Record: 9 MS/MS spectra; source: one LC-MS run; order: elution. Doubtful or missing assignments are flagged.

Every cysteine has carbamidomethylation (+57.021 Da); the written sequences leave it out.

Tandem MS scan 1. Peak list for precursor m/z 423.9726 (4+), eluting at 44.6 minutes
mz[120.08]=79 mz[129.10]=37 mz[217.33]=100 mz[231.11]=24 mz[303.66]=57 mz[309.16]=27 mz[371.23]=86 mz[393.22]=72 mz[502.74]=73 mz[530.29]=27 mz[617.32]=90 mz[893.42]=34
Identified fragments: 393.22 is y3 +FAR, 530.29 is y4 +H, 617.32 is y5 +S, 309.16 is y5++, 893.42 is y7 +FE, 371.23 is b3 +KEI, 502.74 is y8-NH3++, 120.08 is immonium F
Best match: KEIISTQFESHFAR
Chance of being right: 0.90
Mass error: -1.1 ppm
Neutral mass: 1691.861 Da
Stretches of unproven order: K1-I3, I4-Q7, F8-E9, F12-R14

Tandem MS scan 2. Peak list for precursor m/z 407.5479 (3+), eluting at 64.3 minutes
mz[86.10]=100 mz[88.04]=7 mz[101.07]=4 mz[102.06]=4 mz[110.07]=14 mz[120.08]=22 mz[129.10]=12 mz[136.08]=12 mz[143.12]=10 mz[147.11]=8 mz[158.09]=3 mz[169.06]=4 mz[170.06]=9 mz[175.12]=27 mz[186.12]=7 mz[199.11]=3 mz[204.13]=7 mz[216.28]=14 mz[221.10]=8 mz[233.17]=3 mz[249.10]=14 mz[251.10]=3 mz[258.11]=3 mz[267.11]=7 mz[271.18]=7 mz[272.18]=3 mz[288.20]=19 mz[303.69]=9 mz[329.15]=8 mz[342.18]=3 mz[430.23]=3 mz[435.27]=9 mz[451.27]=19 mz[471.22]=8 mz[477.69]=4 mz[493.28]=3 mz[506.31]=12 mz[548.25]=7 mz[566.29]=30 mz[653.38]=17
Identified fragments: 175.12 is y1 +R, 288.20 is y2 +L, 451.27 is y3 +Y, 566.29 is y4 +D, 342.18 is b3 +NVQ, 471.22 is b4 +E, 158.09 is y1-NH3, 271.18 is y2-NH3, 186.12 is a2, 258.11 is int. QE, 329.15 is int. QEA, 86.10 is immonium L/I, 88.04 is immonium D, 101.07 is immonium Q, 102.06 is immonium E, 136.08 is immonium Y
Best match: NVQEAIDYLR
Chance of being right: 0.99
Mass error: +1.8 ppm
Neutral mass: 1219.622 Da
Stretches of unproven order: N1-Q3, A5-I6

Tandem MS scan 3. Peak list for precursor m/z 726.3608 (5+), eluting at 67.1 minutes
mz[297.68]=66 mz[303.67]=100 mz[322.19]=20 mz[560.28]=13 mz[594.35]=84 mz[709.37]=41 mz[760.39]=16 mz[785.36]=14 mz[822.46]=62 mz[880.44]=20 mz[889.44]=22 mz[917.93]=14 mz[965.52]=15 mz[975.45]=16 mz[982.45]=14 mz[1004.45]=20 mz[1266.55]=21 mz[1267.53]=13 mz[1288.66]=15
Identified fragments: 594.35 is y5, 297.68 is y5++, 709.37 is y6 +D, 822.46 is y7 +L, 322.19 is b3 +ALH, 785.36 is b7, 880.44 is b8-H2O
Best match: ALHDNFSIKEGLM(+15.99)TTIHAYTGDQM(+15.99)VLDGPHRK
Chance of being right: 0.60
Neutral mass: 3626.768 Da

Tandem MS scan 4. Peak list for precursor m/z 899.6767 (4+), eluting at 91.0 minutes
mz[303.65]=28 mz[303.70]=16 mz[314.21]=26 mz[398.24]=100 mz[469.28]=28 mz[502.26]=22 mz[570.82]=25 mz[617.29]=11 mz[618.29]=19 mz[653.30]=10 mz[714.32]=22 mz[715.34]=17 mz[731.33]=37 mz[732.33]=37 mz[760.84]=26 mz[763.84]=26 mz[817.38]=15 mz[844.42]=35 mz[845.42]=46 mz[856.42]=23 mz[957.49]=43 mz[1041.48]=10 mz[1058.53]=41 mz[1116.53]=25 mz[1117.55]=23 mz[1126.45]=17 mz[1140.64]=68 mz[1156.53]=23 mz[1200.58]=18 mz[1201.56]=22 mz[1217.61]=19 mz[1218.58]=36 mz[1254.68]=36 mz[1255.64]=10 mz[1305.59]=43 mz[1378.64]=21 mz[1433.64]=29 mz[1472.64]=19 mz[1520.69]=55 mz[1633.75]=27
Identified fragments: no assignments
Best match: unassigned
Neutral mass: 3594.678 Da

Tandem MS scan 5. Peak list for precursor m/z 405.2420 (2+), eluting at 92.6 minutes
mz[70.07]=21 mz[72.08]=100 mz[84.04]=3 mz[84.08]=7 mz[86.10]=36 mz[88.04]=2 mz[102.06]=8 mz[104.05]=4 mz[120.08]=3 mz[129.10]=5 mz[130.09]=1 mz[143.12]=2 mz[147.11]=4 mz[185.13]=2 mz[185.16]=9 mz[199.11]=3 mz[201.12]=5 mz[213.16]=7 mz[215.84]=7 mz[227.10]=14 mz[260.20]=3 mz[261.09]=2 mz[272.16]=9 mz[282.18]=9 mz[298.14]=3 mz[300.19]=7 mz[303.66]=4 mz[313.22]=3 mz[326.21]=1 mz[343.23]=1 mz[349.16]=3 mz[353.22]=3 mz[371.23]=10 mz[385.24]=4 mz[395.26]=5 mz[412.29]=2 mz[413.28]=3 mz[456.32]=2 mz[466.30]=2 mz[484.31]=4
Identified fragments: no assignments
Best match: unknown
Neutral mass: 808.469 Da

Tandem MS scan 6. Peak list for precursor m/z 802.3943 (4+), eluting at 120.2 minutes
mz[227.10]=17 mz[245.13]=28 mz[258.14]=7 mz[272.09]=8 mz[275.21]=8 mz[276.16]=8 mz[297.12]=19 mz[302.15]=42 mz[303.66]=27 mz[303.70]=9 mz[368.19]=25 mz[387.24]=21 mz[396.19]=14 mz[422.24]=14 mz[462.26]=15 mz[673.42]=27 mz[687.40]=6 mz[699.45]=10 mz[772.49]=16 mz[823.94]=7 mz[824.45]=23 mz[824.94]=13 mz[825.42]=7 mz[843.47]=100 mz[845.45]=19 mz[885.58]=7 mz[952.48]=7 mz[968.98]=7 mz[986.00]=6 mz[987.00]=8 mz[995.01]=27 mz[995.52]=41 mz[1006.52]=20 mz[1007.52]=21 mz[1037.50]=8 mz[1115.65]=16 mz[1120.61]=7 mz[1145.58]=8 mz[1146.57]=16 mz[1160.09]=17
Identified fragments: no assignments
Best match: none found
Neutral mass: 3205.548 Da

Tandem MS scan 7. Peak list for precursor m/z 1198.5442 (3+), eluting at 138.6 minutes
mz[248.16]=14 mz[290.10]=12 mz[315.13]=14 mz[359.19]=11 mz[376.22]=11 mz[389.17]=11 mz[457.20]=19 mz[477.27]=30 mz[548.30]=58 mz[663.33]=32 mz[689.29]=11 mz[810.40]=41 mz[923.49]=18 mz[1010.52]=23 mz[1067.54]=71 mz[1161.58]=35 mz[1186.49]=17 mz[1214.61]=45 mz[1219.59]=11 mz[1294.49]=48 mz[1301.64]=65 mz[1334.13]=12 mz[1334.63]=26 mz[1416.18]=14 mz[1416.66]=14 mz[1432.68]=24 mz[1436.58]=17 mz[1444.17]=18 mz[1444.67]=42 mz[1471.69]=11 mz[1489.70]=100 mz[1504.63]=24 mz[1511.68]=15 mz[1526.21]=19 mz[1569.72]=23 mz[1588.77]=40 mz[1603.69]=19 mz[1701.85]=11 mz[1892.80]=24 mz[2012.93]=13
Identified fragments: no assignments
Best match: unknown
Neutral mass: 3592.611 Da

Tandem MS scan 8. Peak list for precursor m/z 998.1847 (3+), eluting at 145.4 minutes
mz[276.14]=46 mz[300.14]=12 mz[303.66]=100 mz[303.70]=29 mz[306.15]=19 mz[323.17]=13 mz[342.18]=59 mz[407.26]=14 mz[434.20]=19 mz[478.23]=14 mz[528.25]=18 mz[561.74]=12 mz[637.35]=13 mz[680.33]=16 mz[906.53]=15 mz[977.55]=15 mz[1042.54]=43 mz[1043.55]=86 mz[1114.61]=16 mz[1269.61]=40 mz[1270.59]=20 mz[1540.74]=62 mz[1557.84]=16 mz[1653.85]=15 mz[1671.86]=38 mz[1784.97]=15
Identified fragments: no assignments
Best match: unknown
Neutral mass: 2991.532 Da

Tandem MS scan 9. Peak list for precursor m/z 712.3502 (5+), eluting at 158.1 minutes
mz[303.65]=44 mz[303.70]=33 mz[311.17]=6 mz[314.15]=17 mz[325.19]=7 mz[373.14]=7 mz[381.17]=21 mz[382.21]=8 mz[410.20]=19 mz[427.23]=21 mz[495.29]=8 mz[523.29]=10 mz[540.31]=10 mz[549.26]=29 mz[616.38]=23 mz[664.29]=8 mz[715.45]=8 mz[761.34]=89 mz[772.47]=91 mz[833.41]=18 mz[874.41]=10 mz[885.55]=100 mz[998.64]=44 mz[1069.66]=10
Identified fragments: 549.26 is y5, 664.29 is y6 +D, 761.34 is y7 +P, 381.17 is y7++, 833.41 is b8, 311.17 is int. PVN, 373.14 is int. NEE
Best match: GLAYEAEVPVNWVEELGTAIANEEVLPDGTSER
Chance of being right: 0.60
Neutral mass: 3556.715 Da
Another precursor seems to contribute: LGANAILGVSIAVAR [z=2] - 427.23 is b5, 540.31 is b6, 616.38 is y6, 715.45 is y7, 772.47 is y8, 885.55 is y9, 998.64 is y10

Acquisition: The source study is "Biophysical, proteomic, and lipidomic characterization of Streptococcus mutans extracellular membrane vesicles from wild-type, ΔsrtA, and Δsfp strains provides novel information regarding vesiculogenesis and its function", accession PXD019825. The specimen is from Streptococcus mutans serotype C. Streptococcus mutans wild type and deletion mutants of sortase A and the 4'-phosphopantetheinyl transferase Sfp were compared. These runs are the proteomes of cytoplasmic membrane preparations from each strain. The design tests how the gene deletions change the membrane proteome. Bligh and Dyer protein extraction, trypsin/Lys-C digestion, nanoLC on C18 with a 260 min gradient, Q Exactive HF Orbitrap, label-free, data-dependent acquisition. Conditions of this sample: material: cytoplasmic membrane; medium: Terleckyj defined medium; genotype: wild type. The digestion used trypsin. The measurements were made on Q Exactive HF.